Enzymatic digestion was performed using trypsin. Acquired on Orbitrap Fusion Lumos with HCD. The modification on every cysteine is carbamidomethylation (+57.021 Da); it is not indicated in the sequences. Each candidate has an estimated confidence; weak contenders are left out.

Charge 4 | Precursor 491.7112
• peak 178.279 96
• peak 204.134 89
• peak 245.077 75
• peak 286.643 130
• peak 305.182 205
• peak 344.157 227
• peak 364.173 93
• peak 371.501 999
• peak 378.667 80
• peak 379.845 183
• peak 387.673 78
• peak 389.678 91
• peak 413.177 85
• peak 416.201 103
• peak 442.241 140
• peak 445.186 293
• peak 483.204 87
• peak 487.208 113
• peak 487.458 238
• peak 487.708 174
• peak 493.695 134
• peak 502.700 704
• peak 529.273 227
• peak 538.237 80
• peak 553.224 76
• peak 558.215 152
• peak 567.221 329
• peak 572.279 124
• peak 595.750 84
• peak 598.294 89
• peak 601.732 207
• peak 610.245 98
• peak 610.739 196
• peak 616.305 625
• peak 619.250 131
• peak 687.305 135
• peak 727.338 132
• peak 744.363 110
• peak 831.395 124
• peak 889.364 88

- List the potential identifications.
  1) GRKDDDSDDESQSSHTGK, probability 99%

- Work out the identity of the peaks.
  - y2, 204.134
- internal DE, 245.077
- b5++, 286.643
- y3, 305.182
- b6++, 344.157
- y7-NH3++, 364.173
- b7-H2O++, 378.667
- b7++, 387.673
- internal SSHT, 413.177
- y8++, 416.201
- y4, 442.241
- b8++, 445.186
- prec-H2O++++, 487.208
- prec-NH3++++, 487.458
- prec-NH3++++ iso1, 487.708
- b9-H2O++, 493.695
- b9++, 502.700
- y5, 529.273
- y10++, 538.237
- b10-H2O++, 558.215
- b10++, 567.221
- b5, 572.279
- y11++, 595.750
- y6-H2O, 598.294
- b11-H2O++, 601.732
- b11++, 610.739
- y6, 616.305
- b6, 687.305
- y7-NH3, 727.338
- y7, 744.363
- y8, 831.395
- b8, 889.364

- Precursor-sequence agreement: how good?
  The theoretical m/z is 491.7111, which gives an error of +0.3 ppm.

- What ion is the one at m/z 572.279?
  At m/z 572.279: b5, corresponding to the first 5 residues (GRKDD), charge 1+.

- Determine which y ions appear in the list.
  y2, y3, y4, y5, y6, y7, y8, y10 and y11.